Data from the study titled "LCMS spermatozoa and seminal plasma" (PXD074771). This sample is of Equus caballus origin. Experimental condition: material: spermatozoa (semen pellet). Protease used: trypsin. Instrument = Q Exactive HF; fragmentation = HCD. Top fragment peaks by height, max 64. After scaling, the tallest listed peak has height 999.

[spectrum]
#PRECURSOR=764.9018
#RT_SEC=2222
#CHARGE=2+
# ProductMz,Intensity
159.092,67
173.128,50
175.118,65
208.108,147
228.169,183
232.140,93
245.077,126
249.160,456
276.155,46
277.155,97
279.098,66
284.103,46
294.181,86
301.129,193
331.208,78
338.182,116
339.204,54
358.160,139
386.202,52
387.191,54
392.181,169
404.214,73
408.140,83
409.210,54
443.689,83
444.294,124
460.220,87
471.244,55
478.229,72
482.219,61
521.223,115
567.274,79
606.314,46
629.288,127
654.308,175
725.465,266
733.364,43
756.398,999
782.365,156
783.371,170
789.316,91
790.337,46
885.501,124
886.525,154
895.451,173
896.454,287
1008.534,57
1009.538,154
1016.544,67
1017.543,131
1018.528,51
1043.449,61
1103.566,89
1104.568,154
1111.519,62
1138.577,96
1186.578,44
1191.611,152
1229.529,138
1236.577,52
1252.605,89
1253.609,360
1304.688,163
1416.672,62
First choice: QPLSSMC(+57.02)PAIIVGR (99%)
Calculated monoisotopic mass: 1527.7902 Da
Bonds covered: 9 of 13
Identified fragments: 175.118 [y1] | 232.140 [y2] | 331.208 [y3] | 444.294 [y4] | 725.465 [y7] | 885.501 [y8] | 1016.544 [y9] | 1103.566 [y10] | 339.204 [b3] | 208.108 [b2-18] | 409.210 [b4-17] | 756.398 [precursor-17^2]
Another precursor seems to contribute: LYDELLQSYQEK (2+, m/z 764.88): 276.155 [y2] | 277.155 [b2] | 392.181 [b3] | 404.214 [y3] | 521.223 [b4] | 567.274 [y4] | 654.308 [y5] | 782.365 [y6] | 895.451 [y7] | 1008.534 [y8] | 1252.605 [y10] | 1253.609 [b10]